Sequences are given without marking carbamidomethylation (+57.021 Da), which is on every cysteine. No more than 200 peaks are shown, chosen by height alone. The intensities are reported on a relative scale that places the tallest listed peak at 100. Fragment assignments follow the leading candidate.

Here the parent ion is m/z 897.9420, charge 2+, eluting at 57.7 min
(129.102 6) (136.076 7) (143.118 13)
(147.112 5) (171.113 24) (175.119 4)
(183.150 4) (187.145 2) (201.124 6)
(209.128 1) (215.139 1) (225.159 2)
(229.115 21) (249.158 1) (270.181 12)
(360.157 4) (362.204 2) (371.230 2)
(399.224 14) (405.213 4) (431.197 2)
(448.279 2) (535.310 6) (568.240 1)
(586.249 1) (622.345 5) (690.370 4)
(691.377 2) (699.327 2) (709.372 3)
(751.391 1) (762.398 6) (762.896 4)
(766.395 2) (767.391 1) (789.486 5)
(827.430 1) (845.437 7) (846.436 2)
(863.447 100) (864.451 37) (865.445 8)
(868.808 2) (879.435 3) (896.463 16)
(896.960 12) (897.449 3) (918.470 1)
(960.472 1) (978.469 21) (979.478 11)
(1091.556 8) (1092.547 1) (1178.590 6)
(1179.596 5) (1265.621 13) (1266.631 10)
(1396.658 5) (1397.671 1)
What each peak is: 147.112 y1, 448.279 y4, 535.310 y5, 622.345 y6, 709.372 y7, 766.395 y8, 863.447 y9, 978.469 y10, 1091.556 y11, 1178.590 y12, 1265.621 y13, 1396.658 y14, 171.113 b2, 270.181 b3, 399.224 b4, 129.102 y1-H2O, 845.437 y9-H2O, 960.472 y10-H2O, 143.118 a2, 371.230 a4, 187.145 int. TL-CO, 201.124 int. SI, 215.139 int. TL, 360.157 int. VEM, 767.391 y8 isotope, 846.436 y9-H2O isotope, 864.451 y9 isotope, 979.478 y10 isotope, 1179.596 y12 isotope, 1266.631 y13 isotope, 1397.671 y14 isotope
Leading candidate: AVVEMSSIDPGSSSSTLK, firm, 99%
Monoisotopic mass: 1793.8717 Da
Precursor error: -1.3 ppm
Explained intensity: 74%
Cleavages seen: 14 of 17
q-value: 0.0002

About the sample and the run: Sampled organism(s): Arabidopsis thaliana. The study sought candidate interactors of post-Golgi Rab GTPases in Arabidopsis roots. GFP-tagged RAB-A5c, RAB-A2a and RAB-G3f were pulled down with anti-GFP beads from crosslinked microsomes, with untagged wild-type Col-0 plants as control, about three replicates per line. Interactor lists were ranked by comparing the proteomes. Sample conditions: strain: Col-0; material: roots; treatment: naphthyl acetic acid; dose: 5 µM; time: 3 days after treatment (17 days growth); medium: 0.3x Murashige and Skoog, 1% sucrose, liquid; extract: anti-GFP co-immunoprecipitation of crosslinked microsomes. Enzyme: trypsin. Spectrometer: Q Exactive.